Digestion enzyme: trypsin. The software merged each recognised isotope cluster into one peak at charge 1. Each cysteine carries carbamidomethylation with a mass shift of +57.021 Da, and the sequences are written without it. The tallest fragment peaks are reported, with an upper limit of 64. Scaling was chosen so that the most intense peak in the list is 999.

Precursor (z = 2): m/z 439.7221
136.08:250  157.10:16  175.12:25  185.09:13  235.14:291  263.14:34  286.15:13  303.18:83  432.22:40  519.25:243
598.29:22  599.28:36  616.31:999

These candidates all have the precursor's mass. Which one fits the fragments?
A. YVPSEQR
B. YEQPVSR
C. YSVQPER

A. Totals of matched b and y ions: 6 for A, 1 for B and 1 for C.

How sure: firm
Marked peaks: [(616.31, "y5"), (235.14, "a2"), (136.08, "Imm-Y"), (519.25, "y4"), (303.18, "y2"), (432.22, "y3"), (599.28, "y5-NH3"), (263.14, "b2"), (175.12, "y1"), (598.29, "y5-H2O"), (157.10, "int(PS-CO)"), (286.15, "y2-NH3"), (185.09, "int(PS)")]